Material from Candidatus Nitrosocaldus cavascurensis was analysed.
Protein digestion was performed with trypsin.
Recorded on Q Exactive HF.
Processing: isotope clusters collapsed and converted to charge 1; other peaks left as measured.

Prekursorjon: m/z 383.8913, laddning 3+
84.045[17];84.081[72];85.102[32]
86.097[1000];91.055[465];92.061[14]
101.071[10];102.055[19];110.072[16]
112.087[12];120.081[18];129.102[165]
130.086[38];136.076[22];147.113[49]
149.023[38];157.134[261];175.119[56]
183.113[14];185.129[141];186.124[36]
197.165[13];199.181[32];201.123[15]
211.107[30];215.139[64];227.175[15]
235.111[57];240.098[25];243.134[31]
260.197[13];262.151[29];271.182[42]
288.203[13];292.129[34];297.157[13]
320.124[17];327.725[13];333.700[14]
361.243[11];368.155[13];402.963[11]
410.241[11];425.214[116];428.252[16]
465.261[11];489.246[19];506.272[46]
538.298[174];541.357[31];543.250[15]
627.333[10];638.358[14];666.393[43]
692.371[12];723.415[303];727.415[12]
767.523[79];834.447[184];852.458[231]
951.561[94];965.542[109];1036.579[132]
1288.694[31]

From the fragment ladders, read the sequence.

Charge 3+ and m/z 383.8913 put the neutral mass of the precursor at 1148.652 Da.

y ions, from the C-terminus, starting at water plus a proton (19.018):
y1 175.119: +156.101 = R
y2 262.151: +87.032 = S
y3 425.214: +163.063 = Y
y4 538.298: +113.084 = L/I
y5 666.393: +128.095 = K
y6 723.415: +57.022 = G
y7 852.458: +129.043 = E
y8 965.542: +113.084 = L/I
y9 1036.579: +71.037 = A
Last y ion to MH+: 113.08 = L/I

So the match is LALEGKLYSR, and its mass works out to 1148.655 Da. Note that the steps do not separate L from I.

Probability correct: 99%
Annotated peaks: 175.119 = y1, 262.151 = y2, 425.214 = y3, 538.298 = y4, 666.393 = y5, 333.700 = y5^2, 723.415 = y6, 852.458 = y7, 965.542 = y8, 1036.579 = y9, 185.129 = b2, 834.447 = y7-H2O, 157.134 = a2, 186.124 = GK internal, 215.139 = LE-CO internal, 243.134 = LE internal, 428.252 = LEGK internal, 84.045 = imm(E-H2O), 84.081 = imm(K-NH3), 86.097 = imm(L/I), 102.055 = imm(E), 112.087 = imm(R-NH3), 136.076 = imm(Y)